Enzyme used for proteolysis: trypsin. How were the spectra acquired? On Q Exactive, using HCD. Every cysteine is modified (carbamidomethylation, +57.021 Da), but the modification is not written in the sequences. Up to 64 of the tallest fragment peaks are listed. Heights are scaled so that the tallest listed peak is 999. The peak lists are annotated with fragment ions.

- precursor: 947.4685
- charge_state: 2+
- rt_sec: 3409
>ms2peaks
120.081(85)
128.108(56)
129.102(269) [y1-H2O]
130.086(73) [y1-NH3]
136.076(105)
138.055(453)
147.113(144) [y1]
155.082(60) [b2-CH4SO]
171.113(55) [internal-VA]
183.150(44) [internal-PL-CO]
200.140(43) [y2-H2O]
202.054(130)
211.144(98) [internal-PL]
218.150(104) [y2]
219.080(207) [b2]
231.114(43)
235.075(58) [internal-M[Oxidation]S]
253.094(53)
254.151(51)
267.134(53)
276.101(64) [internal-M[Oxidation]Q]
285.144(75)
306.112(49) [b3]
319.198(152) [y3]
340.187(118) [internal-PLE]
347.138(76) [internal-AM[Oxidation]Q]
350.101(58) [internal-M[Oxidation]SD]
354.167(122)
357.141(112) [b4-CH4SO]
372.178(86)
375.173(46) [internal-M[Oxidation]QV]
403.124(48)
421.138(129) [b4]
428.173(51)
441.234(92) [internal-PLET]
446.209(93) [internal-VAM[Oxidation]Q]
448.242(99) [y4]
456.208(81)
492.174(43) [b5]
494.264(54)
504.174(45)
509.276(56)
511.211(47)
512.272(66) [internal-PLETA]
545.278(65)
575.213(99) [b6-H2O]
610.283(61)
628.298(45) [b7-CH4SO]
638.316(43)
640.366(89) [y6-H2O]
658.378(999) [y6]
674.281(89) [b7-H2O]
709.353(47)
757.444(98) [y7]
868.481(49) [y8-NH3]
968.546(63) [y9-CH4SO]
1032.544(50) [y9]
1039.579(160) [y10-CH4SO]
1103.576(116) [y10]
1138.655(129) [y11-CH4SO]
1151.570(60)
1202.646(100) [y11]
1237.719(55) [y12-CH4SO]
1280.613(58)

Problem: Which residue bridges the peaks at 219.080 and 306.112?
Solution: Measured gap 87.032 versus residue mass 87.032: a match to serine (S).

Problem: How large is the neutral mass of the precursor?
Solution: With 1.00728 as the proton mass, (m/z − 1.00728) × 2 = 1892.922 Da.

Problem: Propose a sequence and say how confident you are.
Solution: AM[Oxidation]SDATVVAM[Oxidation]QVPLETAK
Probability correct: 0.99
Alternative assignments: n/a

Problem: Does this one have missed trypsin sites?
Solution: No missed sites.